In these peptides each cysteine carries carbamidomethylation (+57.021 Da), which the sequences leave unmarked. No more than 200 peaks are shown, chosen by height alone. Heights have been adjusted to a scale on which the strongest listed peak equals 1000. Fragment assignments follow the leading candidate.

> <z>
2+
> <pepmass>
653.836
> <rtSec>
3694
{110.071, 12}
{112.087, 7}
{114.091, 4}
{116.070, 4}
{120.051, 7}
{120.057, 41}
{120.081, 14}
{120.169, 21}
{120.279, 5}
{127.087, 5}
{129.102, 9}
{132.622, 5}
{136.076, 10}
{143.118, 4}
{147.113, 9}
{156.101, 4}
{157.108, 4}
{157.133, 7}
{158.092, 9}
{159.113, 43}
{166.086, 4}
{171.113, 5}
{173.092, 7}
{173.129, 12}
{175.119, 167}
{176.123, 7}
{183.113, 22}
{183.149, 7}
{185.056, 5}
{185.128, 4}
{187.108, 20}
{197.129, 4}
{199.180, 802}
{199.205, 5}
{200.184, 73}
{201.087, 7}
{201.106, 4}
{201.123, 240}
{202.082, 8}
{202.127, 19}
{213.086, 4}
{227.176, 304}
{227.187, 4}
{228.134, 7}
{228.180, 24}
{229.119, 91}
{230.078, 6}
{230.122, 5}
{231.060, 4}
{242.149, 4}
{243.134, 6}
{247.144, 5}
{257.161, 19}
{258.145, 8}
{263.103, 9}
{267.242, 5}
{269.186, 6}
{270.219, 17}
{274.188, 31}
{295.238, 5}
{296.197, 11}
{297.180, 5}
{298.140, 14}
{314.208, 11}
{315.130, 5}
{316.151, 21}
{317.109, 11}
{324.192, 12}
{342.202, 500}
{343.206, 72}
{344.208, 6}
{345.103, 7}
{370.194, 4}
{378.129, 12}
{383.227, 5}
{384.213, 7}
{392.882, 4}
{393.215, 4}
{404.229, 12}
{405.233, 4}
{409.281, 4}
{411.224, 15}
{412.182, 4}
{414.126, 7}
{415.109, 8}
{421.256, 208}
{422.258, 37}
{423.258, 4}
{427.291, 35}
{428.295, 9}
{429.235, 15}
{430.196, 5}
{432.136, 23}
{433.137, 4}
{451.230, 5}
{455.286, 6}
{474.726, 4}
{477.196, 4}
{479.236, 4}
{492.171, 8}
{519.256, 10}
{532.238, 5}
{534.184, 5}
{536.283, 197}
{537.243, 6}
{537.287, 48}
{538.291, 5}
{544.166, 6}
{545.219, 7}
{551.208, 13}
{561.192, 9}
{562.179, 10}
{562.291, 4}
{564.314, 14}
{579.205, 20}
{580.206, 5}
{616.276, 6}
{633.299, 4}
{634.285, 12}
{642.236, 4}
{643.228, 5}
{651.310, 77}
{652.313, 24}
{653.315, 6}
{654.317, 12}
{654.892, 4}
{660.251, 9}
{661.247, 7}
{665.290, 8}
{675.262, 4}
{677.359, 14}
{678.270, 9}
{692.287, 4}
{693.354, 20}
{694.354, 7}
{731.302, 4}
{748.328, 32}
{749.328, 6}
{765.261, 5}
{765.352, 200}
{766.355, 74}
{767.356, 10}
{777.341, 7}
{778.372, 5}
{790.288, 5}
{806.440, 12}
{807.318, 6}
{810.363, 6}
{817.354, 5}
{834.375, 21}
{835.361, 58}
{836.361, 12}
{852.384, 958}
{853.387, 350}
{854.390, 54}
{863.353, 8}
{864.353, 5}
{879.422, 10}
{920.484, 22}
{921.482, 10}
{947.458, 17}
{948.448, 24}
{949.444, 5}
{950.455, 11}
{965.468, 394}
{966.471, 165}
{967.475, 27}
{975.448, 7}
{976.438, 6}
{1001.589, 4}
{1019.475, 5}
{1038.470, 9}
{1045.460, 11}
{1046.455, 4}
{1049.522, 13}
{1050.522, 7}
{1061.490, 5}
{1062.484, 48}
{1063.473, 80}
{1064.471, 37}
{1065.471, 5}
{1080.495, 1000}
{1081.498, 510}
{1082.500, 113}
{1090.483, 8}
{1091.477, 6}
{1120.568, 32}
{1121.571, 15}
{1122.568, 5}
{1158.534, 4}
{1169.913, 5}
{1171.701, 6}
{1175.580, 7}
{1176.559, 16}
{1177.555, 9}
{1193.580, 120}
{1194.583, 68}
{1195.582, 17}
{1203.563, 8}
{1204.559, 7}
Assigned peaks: 175.119 = y1, 274.188 = y2, 421.256 = y3, 536.283 = y4, 651.310 = y5, 765.352 = y6, 852.384 = y7, 965.468 = y8, 1080.495 = y9, 1193.580 = y10, 227.176 = b2, 342.202 = b3, 455.286 = b4, 157.108 = y1-H2O, 158.092 = y1-NH3, 257.161 = y2-NH3, 404.229 = y3-NH3, 519.256 = y4-NH3, 633.299 = y5-H2O, 634.285 = y5-NH3, 748.328 = y6-NH3, 834.375 = y7-H2O, 835.361 = y7-NH3, 947.458 = y8-H2O, 948.448 = y8-NH3, 474.726 = y8-NH3(2+), 1062.484 = y9-H2O, 1063.473 = y9-NH3, 532.238 = y9-NH3(2+), 1175.580 = y10-H2O, 1176.559 = y10-NH3, 324.192 = b3-H2O, 199.180 = a2, 314.208 = a3, 427.291 = a4, 173.129 = int(IS-CO), 183.113 = int(IS-H2O), 201.123 = int(IS), 202.082 = int(SN), 229.119 = int(LD), 230.078 = int(ND), 231.060 = int(DD), 247.144 = int(FV), 263.103 = int(DF), 298.140 = int(DIS-H2O), 316.151 = int(DIS), 317.109 = int(SND), 345.103 = int(NDD), 378.129 = int(DDF), 429.235 = int(LDIS), 430.196 = int(DISN), 432.136 = int(SNDD), 477.196 = int(DDFV), 492.171 = int(NDDF), 112.087 = R-NH3 immonium, 120.081 = F immonium, 176.123 = y1 iso1, 200.184 = a2 iso1, 202.127 = int(IS) iso1, 228.180 = b2 iso1, 230.122 = int(LD) iso1, 343.206 = b3 iso1, 344.208 = b3 iso2, 405.233 = y3-NH3 iso1, 422.258 = y3 iso1, 423.258 = y3 iso2, 428.295 = a4 iso1, 433.137 = int(SNDD) iso1, 537.287 = y4 iso1, 538.291 = y4 iso2, 652.313 = y5 iso1, 653.315 = y5 iso2, 749.328 = y6-NH3 iso1, 766.355 = y6 iso1, 767.356 = y6 iso2, 836.361 = y7-NH3 iso1, 853.387 = y7 iso1, 854.390 = y7 iso2, 949.444 = y8-NH3 iso1, 966.471 = y8 iso1, 967.475 = y8 iso2, 1064.471 = y9-NH3 iso1, 1065.471 = y9-NH3 iso2, 1081.498 = y9 iso1, 1082.500 = y9 iso2, 1177.555 = y10-NH3 iso1, 1194.583 = y10 iso1, 1195.582 = y10 iso2
Sequence: LLDISNDDFVR
Confidence: 99%
Alternative assignments: n/a
Organism: Dehalobacter restrictus

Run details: Species sampled: Dehalobacter restrictus. The proteins were cleaved with trypsin. Acquisition details: instrument Orbitrap Exploris 480, fragmentation HCD.